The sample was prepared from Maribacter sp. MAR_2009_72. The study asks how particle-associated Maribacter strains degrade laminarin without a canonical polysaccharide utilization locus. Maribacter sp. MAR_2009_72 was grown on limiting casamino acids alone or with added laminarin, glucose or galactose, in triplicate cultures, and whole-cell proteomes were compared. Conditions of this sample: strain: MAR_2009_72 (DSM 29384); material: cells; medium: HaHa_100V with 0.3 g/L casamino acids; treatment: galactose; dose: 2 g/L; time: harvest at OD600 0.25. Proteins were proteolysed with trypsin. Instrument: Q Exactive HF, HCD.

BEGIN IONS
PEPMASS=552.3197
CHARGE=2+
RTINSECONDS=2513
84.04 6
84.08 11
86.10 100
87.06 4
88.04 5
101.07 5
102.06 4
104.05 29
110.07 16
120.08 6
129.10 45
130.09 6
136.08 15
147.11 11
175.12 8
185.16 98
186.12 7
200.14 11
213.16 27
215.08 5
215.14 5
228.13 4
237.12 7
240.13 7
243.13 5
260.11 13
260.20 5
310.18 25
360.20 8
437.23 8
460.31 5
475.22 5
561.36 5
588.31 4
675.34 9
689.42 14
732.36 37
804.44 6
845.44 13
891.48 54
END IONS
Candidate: LVSN[+0.9840]GATSILK
ID confidence: 0.99
Also possible: none close
PTMs: deamidation on N4; Calculated monoisotopic mass: 1102.6234 Da; Mass error: +1.3 ppm; Bond coverage: 7 of 10; Order not fixed by the main ion series: L1-V2, G5-A6, S8-I9
Marked peaks: 147.11: y(1) +K, 260.20: y(2) +L, 460.31: y(4) +SI, 561.36: y(5) +T, 689.42: y(7) +GA, 804.44: y(8) +N[+0.9840], 891.48: y(9) +S, 213.16: b(2) +LV, 129.10: y(1)-H2O, 130.09: y(1)-NH3, 437.23: y(9)-H2O 2+, 185.16: a(2), 84.08: immonium K-NH3, 86.10: immonium L/I